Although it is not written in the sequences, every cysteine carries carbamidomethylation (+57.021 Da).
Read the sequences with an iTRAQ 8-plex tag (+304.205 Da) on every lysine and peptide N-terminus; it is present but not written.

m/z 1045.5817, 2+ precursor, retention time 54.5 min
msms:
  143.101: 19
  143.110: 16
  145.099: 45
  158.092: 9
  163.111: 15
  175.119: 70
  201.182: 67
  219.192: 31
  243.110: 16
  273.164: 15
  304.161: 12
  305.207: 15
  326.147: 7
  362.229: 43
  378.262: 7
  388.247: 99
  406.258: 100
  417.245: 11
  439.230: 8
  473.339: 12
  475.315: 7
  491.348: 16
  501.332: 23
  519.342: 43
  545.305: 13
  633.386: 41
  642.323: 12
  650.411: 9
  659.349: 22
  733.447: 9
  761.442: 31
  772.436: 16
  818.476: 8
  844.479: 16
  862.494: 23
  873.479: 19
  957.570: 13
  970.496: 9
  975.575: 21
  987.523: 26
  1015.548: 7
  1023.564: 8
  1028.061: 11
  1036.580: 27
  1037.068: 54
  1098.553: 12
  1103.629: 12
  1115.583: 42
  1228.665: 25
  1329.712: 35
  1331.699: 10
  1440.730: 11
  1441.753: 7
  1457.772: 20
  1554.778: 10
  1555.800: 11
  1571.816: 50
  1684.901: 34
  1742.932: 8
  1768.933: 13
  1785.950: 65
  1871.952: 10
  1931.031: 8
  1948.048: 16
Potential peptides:
  TINQTIQNTLNQLER, 99%
Modified residues: only the fixed ones | Monoisotopic mass: 2089.1434 Da | Intensity explained: 61% | Backbone bonds with an ion: 14 of 14 | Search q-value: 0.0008 | Protein match: Uncharacterized protein (C7M84_018231, A0A423SHX4) | Position in protein: 205-219 | Residues whose order the peaks leave open: none
Labelled peaks: 406.258 b(1) | 175.119 y(1) | 1037.068 p-NH3^2 | 1571.816 y(13) | 519.342 b(2) | 1115.583 y(9) | 633.386 b(3) | 1329.712 y(11) | 1684.901 y(14) | 761.442 b(4) | 1036.580 p-H2O^2 | 987.523 y(8) | 1228.665 y(10) | 862.494 b(5) | 501.332 b(2)-H2O | 659.349 y(5) | 975.575 b(6) | 1457.772 y(12) | 873.479 y(7) | 844.479 b(5)-H2O | 243.110 internal NQ | 491.348 a(2) | 772.436 y(6) | 957.570 b(6)-H2O | 545.305 y(4) | 642.323 y(5)-NH3 | 1103.629 b(7) | 1098.553 y(9)-NH3 | 304.161 y(2) | 417.245 y(3) | 1440.730 y(12)-NH3 | 1554.778 y(13)-NH3 | 733.447 a(4) | 970.496 y(8)-NH3 | 158.092 y(1)-NH3 | 378.262 a(1)

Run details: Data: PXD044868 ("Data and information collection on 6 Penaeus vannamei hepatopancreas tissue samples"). Biological source: Penaeus vannamei. The sample: material: hepatopancreas; treatment: white spot syndrome virus infection; time: 12 h post infection. The peptides result from digestion with trypsin. Spectrometer: Q Exactive HF.